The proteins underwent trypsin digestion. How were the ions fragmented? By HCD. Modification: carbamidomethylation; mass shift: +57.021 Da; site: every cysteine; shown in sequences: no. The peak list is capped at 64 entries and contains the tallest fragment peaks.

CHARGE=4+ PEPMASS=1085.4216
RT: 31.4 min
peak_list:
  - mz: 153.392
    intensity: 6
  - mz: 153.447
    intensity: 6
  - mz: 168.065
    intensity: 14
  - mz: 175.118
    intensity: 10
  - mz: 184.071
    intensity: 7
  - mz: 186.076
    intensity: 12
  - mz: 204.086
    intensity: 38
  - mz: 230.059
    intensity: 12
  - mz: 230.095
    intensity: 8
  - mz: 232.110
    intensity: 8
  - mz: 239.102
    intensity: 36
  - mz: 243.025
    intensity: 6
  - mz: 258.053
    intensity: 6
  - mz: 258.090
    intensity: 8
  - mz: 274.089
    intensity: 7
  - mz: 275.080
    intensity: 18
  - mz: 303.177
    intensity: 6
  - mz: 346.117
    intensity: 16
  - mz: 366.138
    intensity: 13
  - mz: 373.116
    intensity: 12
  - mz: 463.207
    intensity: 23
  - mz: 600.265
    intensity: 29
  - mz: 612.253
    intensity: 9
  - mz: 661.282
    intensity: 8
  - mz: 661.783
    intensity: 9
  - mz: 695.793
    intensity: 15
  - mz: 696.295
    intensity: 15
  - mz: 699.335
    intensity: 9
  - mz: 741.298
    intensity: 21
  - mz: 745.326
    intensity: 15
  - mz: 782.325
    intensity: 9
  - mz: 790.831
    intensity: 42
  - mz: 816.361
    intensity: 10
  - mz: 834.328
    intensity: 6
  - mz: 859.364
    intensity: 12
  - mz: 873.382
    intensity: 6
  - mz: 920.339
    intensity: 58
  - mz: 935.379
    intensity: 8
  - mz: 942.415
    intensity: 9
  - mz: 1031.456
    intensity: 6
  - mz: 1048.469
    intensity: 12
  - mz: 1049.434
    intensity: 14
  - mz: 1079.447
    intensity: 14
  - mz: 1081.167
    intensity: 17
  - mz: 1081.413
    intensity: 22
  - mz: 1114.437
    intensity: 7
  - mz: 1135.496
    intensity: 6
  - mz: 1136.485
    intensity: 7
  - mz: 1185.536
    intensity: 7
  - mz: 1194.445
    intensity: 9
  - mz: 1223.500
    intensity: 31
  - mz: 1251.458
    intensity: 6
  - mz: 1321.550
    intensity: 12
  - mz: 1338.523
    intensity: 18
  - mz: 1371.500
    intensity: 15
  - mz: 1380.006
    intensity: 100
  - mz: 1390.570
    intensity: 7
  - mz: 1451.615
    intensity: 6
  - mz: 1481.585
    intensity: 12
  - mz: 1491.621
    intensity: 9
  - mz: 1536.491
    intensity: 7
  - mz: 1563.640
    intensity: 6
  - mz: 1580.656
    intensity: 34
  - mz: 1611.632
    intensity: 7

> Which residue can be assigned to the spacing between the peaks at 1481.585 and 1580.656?
With a residue mass of 99.068, valine (V) matches the gap of 99.071.

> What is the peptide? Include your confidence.
CNAGFFHTLSGECVPCDCNGNSNECLDGSGYCVHCQR
Probability correct: 99%
Next best: none close

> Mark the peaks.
{"y23++": 1380.006, "y23+++": 920.339, "b14++": 790.831, "b14": 1580.656, "y10": 1223.500, "y4": 600.265, "y3": 463.207, "p-NH3++++ iso1": 1081.413, "b13++": 741.298, "y11": 1338.523, "b2": 275.080, "p-NH3++++": 1081.167, "b3": 346.117, "y23-NH3++": 1371.500, "y8": 1079.447, "b12": 1321.550, "b9": 1048.469, "y6": 859.364, "int. PCD": 373.116, "b13": 1481.585, "y1": 175.118, "y5": 699.335, "y10++": 612.253, "b12++ iso1": 661.783, "b14-NH3++": 782.325, "int. PC": 258.090, "b12++": 661.282, "b8": 935.379, "int. PC-CO": 230.095, "y13": 1611.632, "b10": 1135.496, "b2-NH3": 258.053, "y2": 303.177, "b7": 834.328, "y12": 1451.615, "b14-NH3": 1563.640, "y21++": 1251.458}